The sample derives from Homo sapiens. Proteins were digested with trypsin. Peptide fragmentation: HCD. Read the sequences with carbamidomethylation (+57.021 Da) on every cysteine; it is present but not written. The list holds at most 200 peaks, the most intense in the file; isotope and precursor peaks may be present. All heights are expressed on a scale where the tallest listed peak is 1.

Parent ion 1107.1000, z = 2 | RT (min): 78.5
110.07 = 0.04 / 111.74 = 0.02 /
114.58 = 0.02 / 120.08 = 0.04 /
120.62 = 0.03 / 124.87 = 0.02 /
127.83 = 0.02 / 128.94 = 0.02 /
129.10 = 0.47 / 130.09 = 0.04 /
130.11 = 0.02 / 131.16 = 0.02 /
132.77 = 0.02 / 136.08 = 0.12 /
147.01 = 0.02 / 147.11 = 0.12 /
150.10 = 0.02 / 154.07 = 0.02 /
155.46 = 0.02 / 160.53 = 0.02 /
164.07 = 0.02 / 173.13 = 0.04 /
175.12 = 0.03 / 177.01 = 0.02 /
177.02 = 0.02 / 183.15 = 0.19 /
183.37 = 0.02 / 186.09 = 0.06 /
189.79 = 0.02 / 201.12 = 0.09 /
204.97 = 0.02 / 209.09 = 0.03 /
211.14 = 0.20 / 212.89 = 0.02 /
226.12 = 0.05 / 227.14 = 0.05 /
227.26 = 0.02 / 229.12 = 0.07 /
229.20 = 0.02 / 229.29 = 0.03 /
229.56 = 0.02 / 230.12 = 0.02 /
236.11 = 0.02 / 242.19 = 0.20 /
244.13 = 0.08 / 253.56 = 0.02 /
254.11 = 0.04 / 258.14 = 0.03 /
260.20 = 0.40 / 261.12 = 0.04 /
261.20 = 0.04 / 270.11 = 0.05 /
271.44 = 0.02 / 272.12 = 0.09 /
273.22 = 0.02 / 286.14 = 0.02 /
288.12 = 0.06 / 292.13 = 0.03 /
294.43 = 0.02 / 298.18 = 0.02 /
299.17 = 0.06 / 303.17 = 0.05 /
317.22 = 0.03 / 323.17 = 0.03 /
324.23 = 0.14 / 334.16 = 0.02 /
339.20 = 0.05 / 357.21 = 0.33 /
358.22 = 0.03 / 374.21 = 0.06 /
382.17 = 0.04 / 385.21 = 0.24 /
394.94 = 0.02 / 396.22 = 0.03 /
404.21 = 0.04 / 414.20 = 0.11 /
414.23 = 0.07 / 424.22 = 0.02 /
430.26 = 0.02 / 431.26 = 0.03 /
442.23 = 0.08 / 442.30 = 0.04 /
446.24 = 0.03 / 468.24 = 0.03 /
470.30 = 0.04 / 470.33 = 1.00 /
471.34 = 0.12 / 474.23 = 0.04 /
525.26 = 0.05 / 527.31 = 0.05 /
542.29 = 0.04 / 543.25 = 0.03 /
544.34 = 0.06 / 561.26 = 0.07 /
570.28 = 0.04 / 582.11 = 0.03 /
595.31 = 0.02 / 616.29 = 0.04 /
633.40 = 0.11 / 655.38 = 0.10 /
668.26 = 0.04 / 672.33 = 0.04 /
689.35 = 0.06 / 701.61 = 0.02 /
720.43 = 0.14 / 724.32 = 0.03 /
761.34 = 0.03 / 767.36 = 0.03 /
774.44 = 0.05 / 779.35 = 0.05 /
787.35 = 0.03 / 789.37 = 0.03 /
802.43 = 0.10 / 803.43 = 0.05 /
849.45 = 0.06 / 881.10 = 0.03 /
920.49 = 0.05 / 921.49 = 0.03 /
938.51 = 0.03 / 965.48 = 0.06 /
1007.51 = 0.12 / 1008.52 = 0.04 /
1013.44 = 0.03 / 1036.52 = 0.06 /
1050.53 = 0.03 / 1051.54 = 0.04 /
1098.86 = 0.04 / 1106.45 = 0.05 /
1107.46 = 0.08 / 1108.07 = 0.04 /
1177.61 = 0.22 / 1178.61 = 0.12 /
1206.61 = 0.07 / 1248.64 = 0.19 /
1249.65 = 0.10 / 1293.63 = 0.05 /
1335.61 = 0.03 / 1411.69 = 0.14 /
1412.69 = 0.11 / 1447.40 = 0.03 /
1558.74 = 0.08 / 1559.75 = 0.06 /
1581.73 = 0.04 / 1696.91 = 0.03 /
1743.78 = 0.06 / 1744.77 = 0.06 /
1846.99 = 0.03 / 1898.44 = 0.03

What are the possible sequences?
IKDLGQFYAGLSAESYPIIK [99%]

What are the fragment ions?
147.11 = y(1) +K | 260.20 = y(2) +I | 470.33 = y(4) +PI | 633.40 = y(5) +Y | 720.43 = y(6) +S | 242.19 = b(2) +IK | 357.21 = b(3) +D | 470.30 = b(4) +L | 527.31 = b(5) +G | 655.38 = b(6) +Q | 129.10 = y(1)-H2O | 130.09 = y(1)-NH3 | 920.49 = y(17)-NH3 2+ | 339.20 = b(3)-H2O | 595.31 = b(11)-NH3 2+ | 442.30 = a(4) | 258.14 = int(GLS) | 270.11 = int(SAE-H2O) | 286.14 = int(DLG) | 288.12 = int(SAE) | 292.13 = int(YAG) | 299.17 = int(LGQ) | 324.23 = int(PII) | 374.21 = int(YPI) | 382.17 = int(FYA) | 414.20 = int(DLGQ) | 414.23 = int(KDLG) | 446.24 = int(LGQF) | 120.08 = immonium F | 136.08 = immonium Y | 130.11 = y(1)-H2O isotope | 261.20 = y(2) isotope | 358.22 = b(3) isotope | 471.34 = y(4) isotope

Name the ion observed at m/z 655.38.
At m/z 655.38: b(6), corresponding to the first 6 residues (IKDLGQ), charge 1+.